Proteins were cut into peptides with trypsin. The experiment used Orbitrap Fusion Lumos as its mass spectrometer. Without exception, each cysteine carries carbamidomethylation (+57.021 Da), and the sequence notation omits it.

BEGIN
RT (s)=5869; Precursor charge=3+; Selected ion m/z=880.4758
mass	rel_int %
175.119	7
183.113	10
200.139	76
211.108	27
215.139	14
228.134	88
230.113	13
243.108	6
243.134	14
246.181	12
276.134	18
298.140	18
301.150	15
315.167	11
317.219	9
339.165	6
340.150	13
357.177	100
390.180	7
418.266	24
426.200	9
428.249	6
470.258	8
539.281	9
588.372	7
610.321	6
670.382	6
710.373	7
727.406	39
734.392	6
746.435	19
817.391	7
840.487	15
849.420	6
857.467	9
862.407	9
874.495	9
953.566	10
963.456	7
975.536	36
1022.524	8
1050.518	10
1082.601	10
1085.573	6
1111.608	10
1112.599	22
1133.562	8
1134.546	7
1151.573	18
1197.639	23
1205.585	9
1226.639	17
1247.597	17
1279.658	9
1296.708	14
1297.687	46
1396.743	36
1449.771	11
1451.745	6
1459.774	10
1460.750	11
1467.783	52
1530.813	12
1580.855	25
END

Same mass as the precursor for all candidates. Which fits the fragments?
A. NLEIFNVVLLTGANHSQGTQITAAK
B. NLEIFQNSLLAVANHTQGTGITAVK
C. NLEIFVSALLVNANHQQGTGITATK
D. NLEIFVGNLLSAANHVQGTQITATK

B

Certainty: secure, 99%
Peak labels:
200.139  a2
211.108  b2-NH3
215.139  internal-IT
228.134  b2
230.113  internal-TQ
243.108  internal-QN
243.134  internal-LE
246.181  y2
276.134  internal-FQ
315.167  internal-NSL
317.219  y3
339.165  b3-H2O
340.150  b3-NH3
357.177  b3
418.266  y4
428.249  internal-NSLL
470.258  b4
588.372  y6
734.392  y15^2
746.435  y8
857.467  y9-NH3
874.495  y9
975.536  y10
1085.573  y21^2
1112.599  y11
1197.639  b23^2
1226.639  y12
1279.658  y13-H2O
1297.687  y13
1396.743  y14
1449.771  y15-H2O
1467.783  y15
1580.855  y16